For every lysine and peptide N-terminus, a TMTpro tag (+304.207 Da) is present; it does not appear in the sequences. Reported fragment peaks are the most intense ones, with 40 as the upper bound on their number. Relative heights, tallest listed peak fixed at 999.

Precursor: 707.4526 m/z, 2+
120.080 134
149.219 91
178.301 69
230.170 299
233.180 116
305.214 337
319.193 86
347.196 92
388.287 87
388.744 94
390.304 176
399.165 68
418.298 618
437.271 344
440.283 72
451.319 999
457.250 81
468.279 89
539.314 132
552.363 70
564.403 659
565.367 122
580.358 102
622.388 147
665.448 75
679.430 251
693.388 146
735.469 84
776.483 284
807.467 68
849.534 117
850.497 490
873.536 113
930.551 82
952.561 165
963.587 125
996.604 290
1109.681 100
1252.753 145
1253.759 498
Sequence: IFGLDLK
Confidence in the match: 60%
Could also be: LFGLDIK, probability 35%
Fragment annotation, taking the likeliest candidate:
y(1)+: 451.319
y(2)+: 564.403
b(1)+: 418.298
b(5)+: 850.497
tag ion: 305.214
y(6)+: 996.604
y(3)+: 679.430
a(1)+: 390.304
b(3)+: 622.388
immonium F: 120.080
b(6)+: 963.587
b(2)+: 565.367
y(5)+: 849.534
b(4)+: 735.469

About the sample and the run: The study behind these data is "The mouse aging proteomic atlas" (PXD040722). Sample source (organism): Mus musculus. Experimental condition: strain: C57BL/6J; genotype: wild type; mixed in run: ages 6, 15, 24 and 30 months. For digestion, trypsin was used. Acquisition was done on Orbitrap Fusion Lumos.